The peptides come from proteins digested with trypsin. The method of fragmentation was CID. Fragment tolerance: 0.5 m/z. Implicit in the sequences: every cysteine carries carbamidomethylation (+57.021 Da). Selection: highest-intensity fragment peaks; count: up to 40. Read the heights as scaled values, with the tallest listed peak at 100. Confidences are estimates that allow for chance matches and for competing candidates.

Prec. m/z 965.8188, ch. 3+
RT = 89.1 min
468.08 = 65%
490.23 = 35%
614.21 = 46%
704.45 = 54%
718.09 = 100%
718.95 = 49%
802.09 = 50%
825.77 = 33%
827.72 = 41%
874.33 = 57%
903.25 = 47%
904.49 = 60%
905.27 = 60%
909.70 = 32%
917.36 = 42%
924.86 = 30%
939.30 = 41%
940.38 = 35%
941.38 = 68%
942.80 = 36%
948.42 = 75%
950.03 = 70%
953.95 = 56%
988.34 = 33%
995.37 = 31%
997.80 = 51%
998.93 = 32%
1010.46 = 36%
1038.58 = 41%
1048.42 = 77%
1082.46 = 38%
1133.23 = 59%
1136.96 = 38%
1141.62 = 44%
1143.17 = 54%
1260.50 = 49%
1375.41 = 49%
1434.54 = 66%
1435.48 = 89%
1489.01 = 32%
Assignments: 614.21 = y6, 802.09 = y8, 903.25 = y9, 1260.50 = b11, 704.45 = b12^2+, 825.77 = b14^2+, 1141.62 = b20^2+, 1375.41 = y13 or b25^2+
Best candidate: FETPLLHALTHFLEDDLTSTPTPGDK
Confidence: 0.45
Alternative assignments: FETPLLHALTHFLEDDITSTPTPGDK (confidence 0.45)